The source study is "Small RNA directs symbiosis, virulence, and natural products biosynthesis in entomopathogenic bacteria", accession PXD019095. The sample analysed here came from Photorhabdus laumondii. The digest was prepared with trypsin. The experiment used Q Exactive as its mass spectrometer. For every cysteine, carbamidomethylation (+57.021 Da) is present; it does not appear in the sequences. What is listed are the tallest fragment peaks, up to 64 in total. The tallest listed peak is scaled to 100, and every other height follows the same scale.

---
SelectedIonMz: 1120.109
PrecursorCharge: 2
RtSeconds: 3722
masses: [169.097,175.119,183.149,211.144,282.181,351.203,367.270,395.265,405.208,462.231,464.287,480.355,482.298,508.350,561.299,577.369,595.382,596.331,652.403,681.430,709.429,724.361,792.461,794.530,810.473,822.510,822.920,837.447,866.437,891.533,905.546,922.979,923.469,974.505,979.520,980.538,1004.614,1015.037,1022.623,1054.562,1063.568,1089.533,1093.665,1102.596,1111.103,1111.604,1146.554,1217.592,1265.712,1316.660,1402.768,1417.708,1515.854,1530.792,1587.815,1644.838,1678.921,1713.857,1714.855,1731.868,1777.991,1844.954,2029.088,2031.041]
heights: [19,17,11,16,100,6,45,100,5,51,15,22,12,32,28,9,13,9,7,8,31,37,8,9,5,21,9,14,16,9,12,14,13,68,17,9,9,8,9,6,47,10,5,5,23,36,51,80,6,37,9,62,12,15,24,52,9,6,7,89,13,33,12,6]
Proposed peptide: IPALLSGGLTVAGDHLYVGTER (confidence 0.99)
Mods: none
Chemical formula: C100H163N27O31
Matched intensity: 95%
Bonds covered: 20 of 21
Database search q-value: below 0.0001
Source protein: Outer membrane protein assembly factor BamB (bamB, A0A6L9JJL6)
Position in protein: 105-126
Protein's organism: Photorhabdus laumondii
Neutral mass: 2238.203 Da
Order not fixed by the main ion series: T20-E21
Peak annotations:
169.097,internal-PA
175.119,y1
183.149,a2
211.144,b2
282.181,b3
367.270,a4
395.265,b4
405.208,y3
462.231,y4
480.355,a5
482.298,internal-PALLS
508.350,b5
561.299,y5
577.369,b6-H2O
595.382,b6
652.403,b7
681.430,a8
709.429,b8
724.361,y6
822.510,b9
822.920,y16 2+
837.447,y7
866.437,y17 2+
905.546,b10-H2O
922.979,y18 2+
923.469,y18 2+ isotope
974.505,y8
979.520,y19 2+
1004.614,b11-H2O
1015.037,y20 2+
1022.623,b11
1054.562,y21-H2O 2+
1063.568,y21 2+
1089.533,y9
1093.665,b12
1111.103,prec-H2O 2+
1111.604,prec-NH3 2+
1146.554,y10
1217.592,y11
1265.712,b14
1316.660,y12
1402.768,b15
1417.708,y13
1515.854,b16
1530.792,y14
1587.815,y15
1644.838,y16
1678.921,b17
1713.857,y17-H2O
1714.855,y17-NH3
1731.868,y17
1777.991,b18
1844.954,y18
2029.088,y20